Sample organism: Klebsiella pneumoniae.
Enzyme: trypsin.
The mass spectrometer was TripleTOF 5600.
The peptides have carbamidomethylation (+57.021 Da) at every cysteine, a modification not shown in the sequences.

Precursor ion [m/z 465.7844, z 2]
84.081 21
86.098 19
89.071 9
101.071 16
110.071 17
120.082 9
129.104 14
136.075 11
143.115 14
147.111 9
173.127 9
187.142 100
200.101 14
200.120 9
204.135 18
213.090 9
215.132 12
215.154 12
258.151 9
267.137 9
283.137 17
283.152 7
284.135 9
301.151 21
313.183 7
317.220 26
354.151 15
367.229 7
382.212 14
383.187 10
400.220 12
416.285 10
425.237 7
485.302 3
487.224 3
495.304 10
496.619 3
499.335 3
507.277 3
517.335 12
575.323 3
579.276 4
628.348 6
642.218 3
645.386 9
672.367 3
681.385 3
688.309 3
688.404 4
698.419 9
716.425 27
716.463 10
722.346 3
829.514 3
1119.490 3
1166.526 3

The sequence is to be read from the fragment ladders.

Precursor m/z = 465.7844, charge = 2+, neutral mass = 929.554 Da.

y fragments, read from the C-terminus, starting with one water and one proton (19.018):
y1 147.111: +128.093 = K
y2 204.135: +57.024 = G
y3 317.220: +113.085 = L/I
y4 416.285: +99.065 = V
y5 517.335: +101.050 = T
y6 645.386: +128.051 = Q
y7 716.425: +71.039 = A
y8 829.514: +113.089 = L/I
Last y ion to whole peptide (MH+): 101.05 = T

With a calculated mass of 929.555 Da, TLAQTVLGK is the matched peptide. These steps cannot tell L from I.

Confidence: very strong
Identified fragments: y1 at 147.111, y2 at 204.135, y3 at 317.220, y4 at 416.285, y5 at 517.335, y6 at 645.386, y7 at 716.425, y8 at 829.514, y1-H2O at 129.104, y7-H2O at 698.419, a2 at 187.142, internal AQT at 301.151, internal AQTV at 400.220, Imm-K-NH3 at 84.081, Imm-L/I at 86.098, Imm-Q at 101.071